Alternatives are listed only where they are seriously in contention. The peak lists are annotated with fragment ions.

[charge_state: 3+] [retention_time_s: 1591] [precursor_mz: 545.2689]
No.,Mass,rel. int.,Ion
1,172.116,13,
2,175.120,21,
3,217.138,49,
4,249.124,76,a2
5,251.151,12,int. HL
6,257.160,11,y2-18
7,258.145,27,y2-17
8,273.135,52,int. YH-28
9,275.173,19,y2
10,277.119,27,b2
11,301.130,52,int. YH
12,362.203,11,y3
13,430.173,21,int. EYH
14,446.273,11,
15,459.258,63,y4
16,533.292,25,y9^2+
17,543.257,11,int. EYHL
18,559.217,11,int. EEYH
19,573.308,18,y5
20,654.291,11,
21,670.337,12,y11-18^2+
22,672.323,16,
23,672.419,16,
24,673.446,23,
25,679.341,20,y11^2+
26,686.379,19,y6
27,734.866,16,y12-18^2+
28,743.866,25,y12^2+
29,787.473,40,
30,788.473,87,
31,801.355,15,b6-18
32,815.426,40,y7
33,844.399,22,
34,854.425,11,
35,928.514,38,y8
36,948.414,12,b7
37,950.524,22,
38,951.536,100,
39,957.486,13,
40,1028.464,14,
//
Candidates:
#1 FEEYHLELNPSQK (secure, 99%)
Error: +4.0 ppm | Matched intensity: 58% | Cleavages seen: 10 of 12 | Observed mass: 1632.785 Da | Residues the ladder does not order: E3-Y4, Q12-K13

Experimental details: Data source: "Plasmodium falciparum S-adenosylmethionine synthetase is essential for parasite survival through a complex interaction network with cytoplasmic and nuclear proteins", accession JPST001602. Recorded for this sample: organism: Plasmodium falciparum; strain: NF54; extract: streptavidin pull-down of biotinylated proteins; method: nanoLC-MS/MS Orbitrap Exploris 480 DDA positive mode. enzyme=trypsin. MS/MS fragmentation: HCD.